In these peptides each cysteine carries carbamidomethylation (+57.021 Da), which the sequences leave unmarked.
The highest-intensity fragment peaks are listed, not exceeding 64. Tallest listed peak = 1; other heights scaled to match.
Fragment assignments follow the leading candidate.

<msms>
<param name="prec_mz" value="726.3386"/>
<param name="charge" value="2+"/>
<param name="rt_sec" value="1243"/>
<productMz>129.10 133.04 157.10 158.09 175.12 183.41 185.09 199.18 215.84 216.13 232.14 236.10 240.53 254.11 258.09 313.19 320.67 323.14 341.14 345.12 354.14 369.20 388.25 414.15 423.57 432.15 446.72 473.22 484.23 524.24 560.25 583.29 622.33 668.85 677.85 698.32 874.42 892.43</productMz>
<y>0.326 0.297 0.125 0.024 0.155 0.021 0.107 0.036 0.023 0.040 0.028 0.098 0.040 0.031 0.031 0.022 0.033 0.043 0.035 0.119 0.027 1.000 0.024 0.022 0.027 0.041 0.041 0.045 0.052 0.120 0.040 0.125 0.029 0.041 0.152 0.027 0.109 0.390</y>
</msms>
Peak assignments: y3 (369.20); y8 (892.43); immonium C(cam) (133.04); y1 (175.12); y5 (583.29); a2 (157.10); int PPDVD (524.24); b3 (345.12); y8-H2O (874.42); b2 (185.09); y4 (484.23); int PCSK (473.22); y8(2+) (446.72); b4 (432.15); int SK (216.13); b5 (560.25); int PC (258.09); y2 (232.14); y6 (698.32); y1-NH3 (158.09); b4-H2O (414.15)
Top hit: SPCSKPPDVDHGR - 99%
Mods: only the fixed ones | Formula: C59H94N20O21S | Monoisotopic mass: 1450.6623 Da | Mass error: +0.2 ppm | Intensity explained: 74% | Cleavages seen: 10 of 12 | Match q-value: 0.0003 | Order not shown by the fragments: S1-P2

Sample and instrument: Cleavage enzyme: trypsin. The instrument in this experiment was Q Exactive; ions were fragmented by HCD.